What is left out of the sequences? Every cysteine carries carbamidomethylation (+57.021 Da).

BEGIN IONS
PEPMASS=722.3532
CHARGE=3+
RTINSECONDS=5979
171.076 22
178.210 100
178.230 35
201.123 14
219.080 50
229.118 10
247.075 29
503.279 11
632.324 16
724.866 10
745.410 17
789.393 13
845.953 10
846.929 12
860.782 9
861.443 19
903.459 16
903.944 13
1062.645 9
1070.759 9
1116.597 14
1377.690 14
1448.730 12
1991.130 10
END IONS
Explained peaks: internal ID-CO at 201.123, a2 at 219.080, internal ID at 229.118, b2 at 247.075, y4 at 503.279, y5 at 632.324, y11++ at 724.866, y6 at 745.410, y12++ at 789.393, y14++ at 903.459, y8 at 1116.597, y10 at 1377.690, y11 at 1448.730
Possible identities: {"DMIDLEANFEK(gg)IENELK": "confident"}
Modified residues: a diglycine remnant of ubiquitin on K11 | Monoisotopic mass: 2164.0358 Da | Matched intensity: 48% | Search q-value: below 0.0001 | Protein: V-type proton ATPase 116 kDa subunit a 1 (ATP6V0A1, Q93050) | Precursor neutral mass: 2164.038 Da | Stretches of unproven order: D1-M2, D4-L5, N8-F9, E10-K11, N14-K17

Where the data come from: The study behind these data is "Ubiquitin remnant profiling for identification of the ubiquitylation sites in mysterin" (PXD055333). Sample from Homo sapiens. Sample details: strain: HEK293T; material: cells; extract: K-ε-GG ubiquitin remnant peptide enrichment. The proteins were cleaved with trypsin. The fragmentation method was HCD, and the measurements were made on Orbitrap Fusion Lumos.